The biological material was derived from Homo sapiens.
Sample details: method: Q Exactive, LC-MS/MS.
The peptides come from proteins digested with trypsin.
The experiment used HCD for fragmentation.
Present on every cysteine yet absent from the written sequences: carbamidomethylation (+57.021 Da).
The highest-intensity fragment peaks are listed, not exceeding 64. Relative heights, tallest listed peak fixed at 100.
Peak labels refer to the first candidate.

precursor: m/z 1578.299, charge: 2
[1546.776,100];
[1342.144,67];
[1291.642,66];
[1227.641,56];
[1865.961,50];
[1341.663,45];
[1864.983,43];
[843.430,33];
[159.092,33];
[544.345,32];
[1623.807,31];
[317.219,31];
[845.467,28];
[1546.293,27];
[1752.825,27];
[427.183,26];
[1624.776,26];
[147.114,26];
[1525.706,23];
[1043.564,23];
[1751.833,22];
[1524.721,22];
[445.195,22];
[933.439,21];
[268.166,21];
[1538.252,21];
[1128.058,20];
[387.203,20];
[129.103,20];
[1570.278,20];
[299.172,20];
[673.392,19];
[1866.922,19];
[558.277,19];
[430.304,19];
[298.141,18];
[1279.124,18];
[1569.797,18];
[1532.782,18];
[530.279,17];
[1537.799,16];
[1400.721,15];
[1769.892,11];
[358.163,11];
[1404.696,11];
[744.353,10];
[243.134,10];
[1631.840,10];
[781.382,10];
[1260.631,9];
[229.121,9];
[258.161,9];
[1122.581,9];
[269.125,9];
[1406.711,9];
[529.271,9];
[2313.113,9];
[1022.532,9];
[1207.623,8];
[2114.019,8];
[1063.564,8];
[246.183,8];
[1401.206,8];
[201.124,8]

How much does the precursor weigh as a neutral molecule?
By the relation M = (m/z − 1.00728) × 2, M is 3154.583 Da.

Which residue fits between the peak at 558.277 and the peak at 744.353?
Between the peaks lies a gap of 186.076, matching tryptophan (W), for which the residue mass is 186.079.

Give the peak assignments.
147.114 is y1, 246.183 is y2, 317.219 is y3, 430.304 is y4, 544.345 is y5, 673.392 is y6, 845.467 is y8, 1063.564 is y10, 1291.642 is y12, 1404.696 is y13, 1532.782 is y14, 1631.840 is y15, 2313.113 is y21, 243.134 is b2, 358.163 is b3, 445.195 is b4, 558.277 is b5, 744.353 is b6, 843.430 is b7, 1524.721 is b13, 1623.807 is b14, 1751.833 is b15, 129.103 is y1-18, 1227.641 is y12-64, 427.183 is b4-18, 1546.293 is p-64^2, 1569.797 is p-17^2, 299.172 is int NLA, 387.203 is int SLW, 159.092 is immonium W, 1752.825 is b15 M+1

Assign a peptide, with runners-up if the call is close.
- LEDSLWVSLTDQHVQLPMAM(+15.99)TAENLAVK (0.90)
- LEDSLWVSLTDQHVQLPM(+15.99)AMTAENLAVK (0.10)
Localization is not certain.